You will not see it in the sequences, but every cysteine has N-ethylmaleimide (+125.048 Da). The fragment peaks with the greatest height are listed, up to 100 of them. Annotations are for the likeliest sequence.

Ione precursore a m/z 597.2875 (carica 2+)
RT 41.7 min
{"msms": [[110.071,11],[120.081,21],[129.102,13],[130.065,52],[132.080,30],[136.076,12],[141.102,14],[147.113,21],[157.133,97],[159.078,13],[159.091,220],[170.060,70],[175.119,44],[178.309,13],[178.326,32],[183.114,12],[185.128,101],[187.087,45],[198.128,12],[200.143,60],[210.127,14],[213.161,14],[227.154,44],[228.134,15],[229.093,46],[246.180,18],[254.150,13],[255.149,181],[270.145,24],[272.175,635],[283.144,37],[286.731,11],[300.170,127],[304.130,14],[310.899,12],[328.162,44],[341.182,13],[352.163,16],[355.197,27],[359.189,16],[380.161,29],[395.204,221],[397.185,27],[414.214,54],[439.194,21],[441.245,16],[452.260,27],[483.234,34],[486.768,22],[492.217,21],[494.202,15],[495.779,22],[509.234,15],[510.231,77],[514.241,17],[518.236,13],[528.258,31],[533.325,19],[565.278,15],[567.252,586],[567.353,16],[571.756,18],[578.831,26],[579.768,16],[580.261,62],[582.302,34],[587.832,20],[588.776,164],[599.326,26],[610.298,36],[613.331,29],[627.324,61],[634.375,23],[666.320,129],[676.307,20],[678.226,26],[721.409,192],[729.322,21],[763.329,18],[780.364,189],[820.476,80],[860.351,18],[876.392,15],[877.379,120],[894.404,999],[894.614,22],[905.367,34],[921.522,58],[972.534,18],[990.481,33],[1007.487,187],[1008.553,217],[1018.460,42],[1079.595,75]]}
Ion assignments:
  136.076 immonium Y
  159.091 immonium W
  175.119 y1
  228.134 int. IN
  229.093 int. NN
  272.175 a2
  300.170 b2
  328.162 int. NNV
  395.204 y3
  397.185 b3-NH3
  414.214 b3
  439.194 y8-NH3++
  441.245 int. INNV
  492.217 y4-H2O
  510.231 y4
  528.258 b4
  567.252 y5
  588.776 precursor-NH3++
  599.326 a5
  610.298 b5-NH3
  627.324 b5
  666.320 y6
  763.329 y7-NH3
  780.364 y7
  877.379 y8-NH3
  894.404 y8
  1007.487 y9
Top hit: WINNVGN[Deamidated]GYR
Assignment confidence: 99%
Modifications: deamidation on N7
Chemical formula: C53H76N16O16
Mass error: -1.7 ppm
Intensity explained: 63%
Backbone bonds with an ion: 8 of 9
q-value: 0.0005
Residues whose order the peaks leave open: G8-Y9

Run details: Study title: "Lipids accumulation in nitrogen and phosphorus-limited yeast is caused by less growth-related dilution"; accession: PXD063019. Species in the dataset: Yarrowia lipolytica and Rhodotorula toruloides. Sample conditions: strain: IFO0880; material: cells; method: label-free data-dependent acquisition, Orbitrap Fusion Lumos. Digestion of the proteins employed trypsin. Fragmentation was carried out by HCD.